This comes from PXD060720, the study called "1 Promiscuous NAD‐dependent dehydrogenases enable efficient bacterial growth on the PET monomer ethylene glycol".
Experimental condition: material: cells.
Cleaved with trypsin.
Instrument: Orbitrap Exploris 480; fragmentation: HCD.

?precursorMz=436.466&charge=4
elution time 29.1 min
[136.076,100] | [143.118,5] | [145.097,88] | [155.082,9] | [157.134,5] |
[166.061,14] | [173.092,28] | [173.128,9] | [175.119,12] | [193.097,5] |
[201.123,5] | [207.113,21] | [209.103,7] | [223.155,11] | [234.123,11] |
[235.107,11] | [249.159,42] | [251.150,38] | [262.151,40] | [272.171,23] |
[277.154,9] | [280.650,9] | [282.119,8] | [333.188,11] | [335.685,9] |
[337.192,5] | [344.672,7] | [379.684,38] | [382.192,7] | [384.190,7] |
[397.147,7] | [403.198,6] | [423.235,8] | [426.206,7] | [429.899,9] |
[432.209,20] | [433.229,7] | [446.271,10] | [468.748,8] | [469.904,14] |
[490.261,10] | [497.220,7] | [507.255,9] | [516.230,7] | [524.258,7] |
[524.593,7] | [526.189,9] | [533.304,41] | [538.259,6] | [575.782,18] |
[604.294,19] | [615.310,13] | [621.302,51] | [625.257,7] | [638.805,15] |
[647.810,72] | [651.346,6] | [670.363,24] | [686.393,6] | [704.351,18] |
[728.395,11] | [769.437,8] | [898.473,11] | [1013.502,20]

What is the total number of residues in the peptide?
A total of 16 residues.

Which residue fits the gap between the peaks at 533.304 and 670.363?
Taking the difference yields 137.059, in agreement with histidine (H), residue mass 137.059.

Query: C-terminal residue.
R = arginine.

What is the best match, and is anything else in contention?
TAYLSGHDEVHSLSAR - 99%

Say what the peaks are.
136.08 is Imm-Y, 145.10 is a2, 155.08 is b2-H2O, 173.09 is b2, 173.13 is int. LS-CO, 175.12 is y1, 201.12 is int. LS, 207.11 is int. AY-CO, 235.11 is int. AY, 249.16 is int. YL-CO, 277.15 is int. YL, 282.12 is int. SGH, 333.19 is y3, 335.69 is y6++, 384.19 is y10+++, 397.15 is int. SGHD, 403.20 is y11+++, 432.21 is y12+++, 446.27 is y4, 469.90 is y13+++, 507.26 is y9++, 524.26 is y14+++, 524.59 is y14+++ isotope, 533.30 is y5, 575.78 is y10++, 604.29 is y11++, 638.81 is y12-H2O++, 647.81 is y12++, 670.36 is y6, 704.35 is y13++, 769.44 is y7, 898.47 is y8, 1013.50 is y9

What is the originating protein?
Carboxynorspermidine dehydrogenase (Pden_2955, A1B695), residues 231 to 246.

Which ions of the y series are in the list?
y1, y3, y4, y5, y6, y7, y8, y9, y10, y11, y12, y13 and y14.

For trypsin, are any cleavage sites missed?
Zero missed sites.